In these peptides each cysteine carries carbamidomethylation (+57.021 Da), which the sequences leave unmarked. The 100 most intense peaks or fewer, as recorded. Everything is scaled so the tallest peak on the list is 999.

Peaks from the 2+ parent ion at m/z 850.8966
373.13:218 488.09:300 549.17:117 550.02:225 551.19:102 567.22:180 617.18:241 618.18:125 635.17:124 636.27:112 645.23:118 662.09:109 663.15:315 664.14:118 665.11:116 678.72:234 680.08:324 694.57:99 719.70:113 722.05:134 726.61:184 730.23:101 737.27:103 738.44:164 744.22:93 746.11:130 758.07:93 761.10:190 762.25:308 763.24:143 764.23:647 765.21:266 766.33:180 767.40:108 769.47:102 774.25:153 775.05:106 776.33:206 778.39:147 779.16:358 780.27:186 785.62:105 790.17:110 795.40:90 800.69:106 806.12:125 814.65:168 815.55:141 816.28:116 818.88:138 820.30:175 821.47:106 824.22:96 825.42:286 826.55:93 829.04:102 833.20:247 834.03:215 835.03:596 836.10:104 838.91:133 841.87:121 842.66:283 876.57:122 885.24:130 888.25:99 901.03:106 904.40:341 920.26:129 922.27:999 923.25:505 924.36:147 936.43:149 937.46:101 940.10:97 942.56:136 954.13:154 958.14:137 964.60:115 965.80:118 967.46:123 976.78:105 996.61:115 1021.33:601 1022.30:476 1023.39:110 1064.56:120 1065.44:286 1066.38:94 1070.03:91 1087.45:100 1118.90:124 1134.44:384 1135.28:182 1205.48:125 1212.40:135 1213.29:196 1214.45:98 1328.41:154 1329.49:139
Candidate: SYMNAIVSAFEDPEK 99%
Modifications: none; Elemental formula: C75H113N17O26S; Monoisotopic mass: 1699.7763 Da; Error: +1.4 ppm; Matched intensity: 44%; Bonds covered: 8 of 14; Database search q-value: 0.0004; Observed mass: 1699.779 Da; Order not shown by the fragments: S1-N4, S8-A9, P13-K15
Ion assignments: y3 373.13 | y4 488.09 | b5-18 549.17 | b5-17 550.02 | b5-17 iso1 551.19 | b5 567.22 | y5 617.18 | y5 iso1 618.18 | b6-18 662.09 | b6-17 663.15 | b6-17 iso1 664.14 | b6 680.08 | b7-17 762.25 | b7-17 iso1 763.24 | y6 764.23 | y6 iso1 765.21 | b7 779.16 | b7 iso1 780.27 | p-18^2+ 841.87 | b9-17 920.26 | y8 922.27 | y8 iso1 923.25 | y9 1021.33 | y9 iso1 1022.30 | y10 1134.44 | y10 iso1 1135.28 | y11 1205.48 | b12 1328.41 | b12 iso1 1329.49

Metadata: The protease here was trypsin. These are CID spectra. Expect fragment mass errors of up to 0.5 m/z.